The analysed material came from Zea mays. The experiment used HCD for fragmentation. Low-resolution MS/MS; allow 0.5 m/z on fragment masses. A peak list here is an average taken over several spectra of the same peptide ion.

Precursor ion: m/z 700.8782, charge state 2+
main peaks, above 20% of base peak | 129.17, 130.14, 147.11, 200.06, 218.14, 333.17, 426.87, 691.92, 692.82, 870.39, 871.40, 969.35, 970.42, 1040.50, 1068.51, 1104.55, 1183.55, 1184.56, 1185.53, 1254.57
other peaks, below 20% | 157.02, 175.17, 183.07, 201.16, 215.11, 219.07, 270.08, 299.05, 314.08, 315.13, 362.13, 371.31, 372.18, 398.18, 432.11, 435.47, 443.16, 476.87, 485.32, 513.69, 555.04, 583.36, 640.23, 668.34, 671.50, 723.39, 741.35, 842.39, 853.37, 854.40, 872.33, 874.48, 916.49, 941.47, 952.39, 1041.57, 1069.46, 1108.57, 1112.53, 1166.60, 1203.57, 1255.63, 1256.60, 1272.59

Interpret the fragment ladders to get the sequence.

Precursor m/z = 700.8782, charge = 2+, neutral mass = 1399.742 Da.

y-ion series, C-terminus onward, starting at 19.018 (water plus a proton):
y1 147.11: +128.09 = K/Q
y2 218.14: +71.03 = A
y3 333.17: +115.03 = D
y4 432.11: +98.94 = V
Final y -> MH+: 968.64 = residues left unassigned

b ladder (N-terminus first), start = proton (1.007):
b2 270.08: +269.07 = a gap that could be L/I + R
b3 398.18: +128.10 = K/Q
b5 583.36: +185.18 = a gap that could be A + N, or G + K/Q
b6 640.23: +56.87 = G
b7 741.35: +101.12 = T
b8 870.39: +129.04 = E
b9 969.35: +98.96 = V
b10 1068.51: +99.16 = V
b11 1183.55: +115.04 = D
b12 1254.57: +71.02 = A
Mass difference, last b ion to MH+ minus H2O: 128.17 = K/Q

Combined: [gap 269.07](K/Q)[gap 185.18]GTEVVDA(K/Q). These steps give only the mass of each gap.

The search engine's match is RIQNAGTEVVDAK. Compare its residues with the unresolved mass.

RI weighs 269.185, for the gap of 269.07.
NA weighs 185.080, for the gap of 185.18.
Peptide mass: 1399.742 Da (calculated).

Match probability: 0.99
Annotated peaks: 129.17 (a1 or y1-18), 147.11 (y1), 200.06 (y2-18), 218.14 (y2), 270.08 (b2), 315.13 (y3-18), 333.17 (y3), 371.31 (b7^2), 398.18 (b3), 432.11 (y4), 485.32 (b9^2), 583.36 (b5), 640.23 (b6), 691.92 (prec-18^2), 723.39 (b7-18), 741.35 (b7), 842.39 (a8), 853.37 (b8-17), 870.39 (b8), 871.40 (b8+i), 941.47 (a9), 952.39 (b9-17), 969.35 (b9), 970.42 (b9+i), 1040.50 (a10), 1068.51 (b10), 1069.46 (b10+i), 1166.60 (b11-17), 1183.55 (b11), 1184.56 (b11+i), 1254.57 (b12), 1255.63 (b12+i)